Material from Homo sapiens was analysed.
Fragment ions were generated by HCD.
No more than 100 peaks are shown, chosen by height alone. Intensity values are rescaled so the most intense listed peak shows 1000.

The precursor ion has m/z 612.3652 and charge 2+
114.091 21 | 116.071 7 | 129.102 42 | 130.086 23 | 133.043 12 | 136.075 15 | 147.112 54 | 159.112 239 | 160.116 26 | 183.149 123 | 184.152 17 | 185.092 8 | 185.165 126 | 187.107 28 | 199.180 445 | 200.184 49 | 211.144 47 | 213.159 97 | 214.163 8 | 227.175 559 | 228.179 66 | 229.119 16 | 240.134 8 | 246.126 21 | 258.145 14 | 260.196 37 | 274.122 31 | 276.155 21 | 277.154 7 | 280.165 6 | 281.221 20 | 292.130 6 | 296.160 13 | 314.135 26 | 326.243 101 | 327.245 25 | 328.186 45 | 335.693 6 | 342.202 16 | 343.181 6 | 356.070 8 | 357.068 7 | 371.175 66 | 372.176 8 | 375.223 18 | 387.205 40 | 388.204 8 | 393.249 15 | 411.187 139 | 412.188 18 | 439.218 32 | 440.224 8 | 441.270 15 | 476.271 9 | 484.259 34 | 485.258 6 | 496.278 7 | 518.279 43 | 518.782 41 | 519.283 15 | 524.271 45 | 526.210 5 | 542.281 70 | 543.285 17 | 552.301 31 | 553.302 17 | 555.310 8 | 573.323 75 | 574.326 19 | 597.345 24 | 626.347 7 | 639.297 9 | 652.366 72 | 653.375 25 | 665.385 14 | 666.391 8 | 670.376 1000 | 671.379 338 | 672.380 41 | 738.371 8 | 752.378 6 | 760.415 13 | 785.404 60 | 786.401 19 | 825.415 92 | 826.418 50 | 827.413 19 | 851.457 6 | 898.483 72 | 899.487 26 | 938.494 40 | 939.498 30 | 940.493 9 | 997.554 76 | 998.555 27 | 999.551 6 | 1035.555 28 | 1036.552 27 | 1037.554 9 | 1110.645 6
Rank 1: ILVLDPPTDLK (very strong, 99%)
Modifications: none
Formula: C57H98N12O17
Monoisotopic mass: 1222.7173 Da
Precursor error: -1.2 ppm
Source protein: Vesicle-associated membrane protein-associated protein A (VAPA, Q9P0L0)
Protein positions: 14-24
Protein's organism: Homo sapiens
Measured neutral mass: 1222.716 Da
Order taken from the database: none
Explained peaks: 147.112 -> y1; 260.196 -> y2; 375.223 -> y3; 476.271 -> y4; 573.323 -> y5; 670.376 -> y6; 335.693 -> y6++; 785.404 -> y7; 898.483 -> y8; 997.554 -> y9; 1110.645 -> y10; 227.175 -> b2; 326.243 -> b3; 129.102 -> y1-H2O; 130.086 -> y1-NH3; 555.310 -> y5-H2O; 652.366 -> y6-H2O; 199.180 -> a2; 185.165 -> int LV-CO; 213.159 -> int LV; 229.119 -> int LD; 296.160 -> int PPT; 314.135 -> int PTD; 328.186 -> int VLD; 411.187 -> int DPPT; 441.270 -> int LVLD; 524.271 -> int PPTDL; 200.184 -> a2 M+1; 214.163 -> int LV M+1; 228.179 -> b2 M+1; 327.245 -> b3 M+1; 412.188 -> int DPPT M+1; 574.326 -> y5 M+1; 653.375 -> y6-H2O M+1; 671.379 -> y6 M+1; 672.380 -> y6 M+2; 786.401 -> y7 M+1; 899.487 -> y8 M+1; 998.555 -> y9 M+1; 999.551 -> y9 M+2